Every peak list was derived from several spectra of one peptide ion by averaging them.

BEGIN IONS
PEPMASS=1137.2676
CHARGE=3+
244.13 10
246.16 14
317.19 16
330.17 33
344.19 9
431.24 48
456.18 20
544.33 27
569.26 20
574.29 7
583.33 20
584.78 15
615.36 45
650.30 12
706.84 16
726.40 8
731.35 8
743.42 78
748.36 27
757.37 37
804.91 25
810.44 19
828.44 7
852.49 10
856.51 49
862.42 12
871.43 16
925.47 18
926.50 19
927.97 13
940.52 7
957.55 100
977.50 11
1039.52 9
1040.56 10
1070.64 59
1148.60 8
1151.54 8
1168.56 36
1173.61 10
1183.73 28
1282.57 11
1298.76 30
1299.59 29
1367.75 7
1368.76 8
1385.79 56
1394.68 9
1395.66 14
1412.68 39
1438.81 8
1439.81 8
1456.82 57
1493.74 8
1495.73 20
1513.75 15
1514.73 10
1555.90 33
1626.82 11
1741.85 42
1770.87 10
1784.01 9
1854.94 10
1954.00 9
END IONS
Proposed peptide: Q(-17.03)SEQLKLDNEMLTLDIVASDLLTLQALNAAR
Probability: 0.99
PTMs: cyclisation to pyroglutamate on Q1 | Monoisotopic mass: 3408.7810 Da | Bond coverage: 25 of 30
Annotation: y2 = 246.16, y3 = 317.19, y4 = 431.24, y5 = 544.33, y6 = 615.36, y7 = 743.42, y8 = 856.51, y9 = 957.55, y10 = 1070.64, y11 = 1183.73, y12 = 1298.76, y13 = 1385.79, y14 = 1456.82, y15 = 1555.90, y17 = 1784.01, b4 = 456.18, b5 = 569.26, b7 = 810.44, b8 = 925.47, b9 = 1039.52, b10 = 1168.56, b10 2+ = 584.78, b11 = 1299.59, b11 2+ = 650.30, b12 = 1412.68, b12 2+ = 706.84, b13 2+ = 757.37, b14 = 1626.82, b15 = 1741.85, b15 2+ = 871.43, b16 = 1854.94, b16 2+ = 927.97, b17 = 1954.00, b17 2+ = 977.50, y7-NH3 = 726.40, y9-NH3 = 940.52, y13-NH3 = 1368.76, y14-H2O = 1438.81, y14-NH3 = 1439.81, b10-NH3 = 1151.54, b11-NH3 = 1282.57, b12-H2O = 1394.68, b12-NH3 = 1395.66, b13-H2O = 1495.73, b13-H2O 2+ = 748.36, b14-H2O 2+ = 804.91, b15-H2O 2+ = 862.42, internal-TLD = 330.17

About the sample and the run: The sample was prepared from Escherichia coli. Fragmented using HCD.